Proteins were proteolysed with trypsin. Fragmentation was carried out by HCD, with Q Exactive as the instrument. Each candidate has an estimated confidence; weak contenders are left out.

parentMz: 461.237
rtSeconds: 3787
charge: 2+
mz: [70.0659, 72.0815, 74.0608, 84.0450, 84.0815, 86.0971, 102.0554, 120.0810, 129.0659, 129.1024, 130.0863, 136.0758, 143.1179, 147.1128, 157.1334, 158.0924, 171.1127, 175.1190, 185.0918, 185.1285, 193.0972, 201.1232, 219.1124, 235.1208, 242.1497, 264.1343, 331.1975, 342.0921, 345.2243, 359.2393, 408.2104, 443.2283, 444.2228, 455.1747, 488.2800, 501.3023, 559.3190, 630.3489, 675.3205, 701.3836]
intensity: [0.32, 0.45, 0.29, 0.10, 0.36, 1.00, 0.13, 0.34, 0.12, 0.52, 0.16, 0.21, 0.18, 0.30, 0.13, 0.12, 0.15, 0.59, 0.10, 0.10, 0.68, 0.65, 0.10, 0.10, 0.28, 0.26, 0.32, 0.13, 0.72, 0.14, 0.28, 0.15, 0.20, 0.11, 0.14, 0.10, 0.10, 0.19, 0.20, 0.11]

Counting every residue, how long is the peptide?
Length: 8 residues.

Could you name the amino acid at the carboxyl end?
Lysine, K.

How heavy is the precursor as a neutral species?
M = (m/z − 1.00728) × 2 = 920.459 Da.

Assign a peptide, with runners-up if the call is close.
[+57.0215]-YAEGLPSK
Reliability: 90%

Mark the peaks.
imm(L/I): 86.0971
a1: 193.0972
y1-H2O: 129.1024
imm(K-NH3): 84.0815
imm(P): 70.0659
y3: 331.1975
y1: 147.1128
y5-H2O²⁺: 242.1497
a2: 264.1343
imm(Y): 136.0758
y6: 630.3489
y1-NH3: 130.0863
imm(E): 102.0554
y7: 701.3836
imm(E-H2O): 84.0450
y5: 501.3023

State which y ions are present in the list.
y1, y3, y5, y6 and y7.

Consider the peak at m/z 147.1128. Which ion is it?
The ion y1 gives the peak at m/z 147.1128; it corresponds to the last residue (K), charge 1+.

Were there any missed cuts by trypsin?
None.